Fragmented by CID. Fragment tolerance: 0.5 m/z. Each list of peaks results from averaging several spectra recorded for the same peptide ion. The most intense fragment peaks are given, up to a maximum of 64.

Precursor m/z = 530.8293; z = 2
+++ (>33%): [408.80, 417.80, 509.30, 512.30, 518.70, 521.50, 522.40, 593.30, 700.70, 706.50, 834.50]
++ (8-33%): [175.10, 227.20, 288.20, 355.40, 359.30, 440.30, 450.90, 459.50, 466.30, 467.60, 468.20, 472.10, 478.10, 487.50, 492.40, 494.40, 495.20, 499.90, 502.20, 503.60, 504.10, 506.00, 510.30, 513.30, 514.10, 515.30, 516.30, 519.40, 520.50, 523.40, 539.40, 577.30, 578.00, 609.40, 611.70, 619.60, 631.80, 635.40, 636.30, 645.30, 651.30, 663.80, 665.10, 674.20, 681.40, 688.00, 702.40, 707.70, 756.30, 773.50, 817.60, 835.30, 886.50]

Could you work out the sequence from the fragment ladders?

Precursor (2+) at m/z 530.8293: neutral mass 1059.644 Da.

Series: y; read from: C-terminus; start: water plus a proton (19.018):
y1 175.10: +156.08 = R
y2 288.20: +113.10 = L/I
y3 359.30: +71.10 = A
y ion 593.30: +234.00 = unidentified residues
y ion 706.50: +113.20 = L/I
y ion 834.50: +128.00 = K/Q
Whole peptide (MH+) minus the last y ion: 226.15 = a gap, perhaps E + P, or L/I + L/I

b ions, from the N-terminus, starting at a proton (1.007):
b2 227.20: +226.19 = a gap, perhaps E + P, or L/I + L/I
b3 355.40: +128.20 = K/Q
b5 539.40: +184.00 = a gap, perhaps A + L/I, or P + S
b6 702.40: +163.00 = Y
b7 773.50: +71.10 = A
b8 886.50: +113.00 = L/I
How far from the last b ion to MH+ minus water? 156.14 = R

From b 539.40, y 593.30 and the neutral mass: 71.04 = A

Partial sequence: (226.19 Da)(K/Q)LAYALR. Leu and Ile weigh the same, so both are written L.

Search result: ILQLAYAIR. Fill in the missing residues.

IL accounts for the 226.19 gap (calc. 226.168).
Peptide mass: 1059.644 Da (calculated).

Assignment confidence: confident, 99%
Peaks accounted for: 175.10: y(1); 288.20: y(2); 359.30: y(3); 593.30: y(5); 706.50: y(6); 834.50: y(7); 417.80: y(7)(2+); 227.20: b(2); 355.40: b(3); 539.40: b(5); 702.40: b(6); 773.50: b(7); 886.50: b(8)